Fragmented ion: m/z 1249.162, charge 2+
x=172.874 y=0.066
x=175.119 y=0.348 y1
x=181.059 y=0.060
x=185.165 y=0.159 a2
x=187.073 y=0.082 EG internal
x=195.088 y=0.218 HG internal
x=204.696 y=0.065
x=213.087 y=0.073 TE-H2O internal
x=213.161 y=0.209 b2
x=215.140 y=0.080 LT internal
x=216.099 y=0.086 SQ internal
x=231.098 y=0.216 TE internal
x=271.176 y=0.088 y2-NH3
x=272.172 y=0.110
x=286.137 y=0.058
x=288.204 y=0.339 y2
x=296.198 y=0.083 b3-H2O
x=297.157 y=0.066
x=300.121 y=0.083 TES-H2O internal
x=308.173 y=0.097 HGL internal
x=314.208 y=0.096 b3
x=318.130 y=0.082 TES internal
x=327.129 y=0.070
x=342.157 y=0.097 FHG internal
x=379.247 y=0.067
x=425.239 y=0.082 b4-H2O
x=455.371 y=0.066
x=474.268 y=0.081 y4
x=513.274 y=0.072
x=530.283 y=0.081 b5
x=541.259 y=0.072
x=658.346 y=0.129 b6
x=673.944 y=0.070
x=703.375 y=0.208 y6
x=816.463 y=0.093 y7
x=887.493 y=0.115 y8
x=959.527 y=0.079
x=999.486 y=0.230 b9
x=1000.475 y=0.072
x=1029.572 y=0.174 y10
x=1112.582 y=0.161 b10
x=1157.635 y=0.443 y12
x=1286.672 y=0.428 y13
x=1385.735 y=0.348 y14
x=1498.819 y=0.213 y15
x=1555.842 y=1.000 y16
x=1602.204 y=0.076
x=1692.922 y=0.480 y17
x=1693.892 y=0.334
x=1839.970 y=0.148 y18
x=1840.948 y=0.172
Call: VLTESQFHGLVEGAAAALTQGELR, probability 99%
Mods: none | Molecular formula: C109H177N31O36 | Theoretical neutral mass: 2496.2973 Da | Explained intensity: 81% | Backbone bonds with an ion: 17 of 23 | Neutral mass: 2496.309 Da | Order taken from the database: V1-L2, E4-S5, G13-A14, T19-Q20, G21-E22

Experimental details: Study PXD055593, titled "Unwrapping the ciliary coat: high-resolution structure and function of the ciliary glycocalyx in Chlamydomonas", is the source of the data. Source organism: Chlamydomonas reinhardtii. Conditions of this sample: strain: M32; genotype: wild type; material: isolated cilia. Protease: trypsin. Precursors were fragmented using HCD; instrument: Q Exactive HF.